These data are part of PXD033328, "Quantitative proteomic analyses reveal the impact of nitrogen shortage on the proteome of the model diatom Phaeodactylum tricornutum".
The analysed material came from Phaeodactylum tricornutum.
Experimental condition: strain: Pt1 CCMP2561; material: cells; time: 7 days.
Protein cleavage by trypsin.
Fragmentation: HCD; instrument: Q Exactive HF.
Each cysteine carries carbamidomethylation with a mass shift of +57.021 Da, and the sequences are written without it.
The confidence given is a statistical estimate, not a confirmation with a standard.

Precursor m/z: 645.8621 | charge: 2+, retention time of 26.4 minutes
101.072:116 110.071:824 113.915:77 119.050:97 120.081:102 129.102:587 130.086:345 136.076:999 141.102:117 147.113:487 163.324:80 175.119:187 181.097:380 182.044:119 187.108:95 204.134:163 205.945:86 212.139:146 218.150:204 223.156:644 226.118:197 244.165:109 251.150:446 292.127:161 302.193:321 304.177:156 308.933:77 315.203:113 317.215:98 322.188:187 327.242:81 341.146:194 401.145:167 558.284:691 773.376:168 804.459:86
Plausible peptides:
1. HLAVQLAPGADAK: 90%
Modified residues: none
Chemical formula: C57H95N17O17
Calculated mass: 1289.7092 Da
Bond coverage: 5 of 12
Source protein: RNA helicase (PHATRDRAFT_27821, B7G0R3)
Protein positions: 374-386
Matched peaks:
110.07  imm H
558.28  y6
223.16  a2
129.10  y1-H2O
147.11  y1
251.15  b2
130.09  y1-NH3
218.15  y2
226.12  int(APG)
341.15  int(PGAD)
322.19  b3
304.18  b3-H2O
101.07  imm Q